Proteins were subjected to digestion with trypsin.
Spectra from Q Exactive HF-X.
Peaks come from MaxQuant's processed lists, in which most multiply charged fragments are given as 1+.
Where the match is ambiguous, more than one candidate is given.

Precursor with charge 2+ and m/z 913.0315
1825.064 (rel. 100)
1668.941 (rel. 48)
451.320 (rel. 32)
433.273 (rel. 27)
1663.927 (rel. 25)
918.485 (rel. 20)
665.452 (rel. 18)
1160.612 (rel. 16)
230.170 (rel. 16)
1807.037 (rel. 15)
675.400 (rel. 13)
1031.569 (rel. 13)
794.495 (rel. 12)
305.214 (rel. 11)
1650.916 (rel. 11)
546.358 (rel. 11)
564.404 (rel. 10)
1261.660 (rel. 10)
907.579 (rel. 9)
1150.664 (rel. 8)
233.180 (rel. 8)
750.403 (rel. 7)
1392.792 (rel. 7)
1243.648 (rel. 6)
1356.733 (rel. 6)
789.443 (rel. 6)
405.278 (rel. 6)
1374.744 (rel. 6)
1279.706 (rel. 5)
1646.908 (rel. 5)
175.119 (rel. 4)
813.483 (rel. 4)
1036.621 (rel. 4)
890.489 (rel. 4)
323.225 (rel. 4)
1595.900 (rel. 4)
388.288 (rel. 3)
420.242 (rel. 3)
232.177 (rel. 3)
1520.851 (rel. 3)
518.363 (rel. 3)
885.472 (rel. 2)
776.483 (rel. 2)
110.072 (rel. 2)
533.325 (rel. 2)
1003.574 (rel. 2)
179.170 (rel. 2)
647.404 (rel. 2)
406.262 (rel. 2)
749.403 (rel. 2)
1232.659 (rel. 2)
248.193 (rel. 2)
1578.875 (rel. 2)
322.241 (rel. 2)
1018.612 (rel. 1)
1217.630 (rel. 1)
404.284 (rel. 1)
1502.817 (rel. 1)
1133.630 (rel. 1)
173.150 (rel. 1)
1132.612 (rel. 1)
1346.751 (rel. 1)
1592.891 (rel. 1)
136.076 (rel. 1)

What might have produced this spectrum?
(tmtpro)-QLENELETLK(tmtpro)
Match confidence: confident, 99%

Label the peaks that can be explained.
451.320,y1
564.404,y2
665.452,y3
794.495,y4
907.579,y5
1036.621,y6
1150.664,y7
1279.706,y8
1392.792,y9
433.273,b1
546.358,b2
675.400,b3
789.443,b4
918.485,b5
1031.569,b6
1160.612,b7
1261.660,b8
1374.744,b9
776.483,y4-H2O
1018.612,y6-H2O
1133.630,y7-NH3
1243.648,b8-H2O
1356.733,b9-H2O
405.278,a1
518.363,a2
647.404,a3
890.489,a5
1003.574,a6
1132.612,a7
1346.751,a9
1825.064,parent
305.214,tag ion

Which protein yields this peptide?
Serine/threonine-protein kinase MRCK beta (CDC42BPB, A0A9F3QT59), residues 657 to 666.

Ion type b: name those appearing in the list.
b1, b2, b3, b4, b5, b6, b7, b8 and b9.

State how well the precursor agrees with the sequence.
The calculated value is m/z 913.0318, and the resulting error is -0.3 ppm.

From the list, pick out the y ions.
y1, y2, y3, y4, y5, y6, y7, y8 and y9.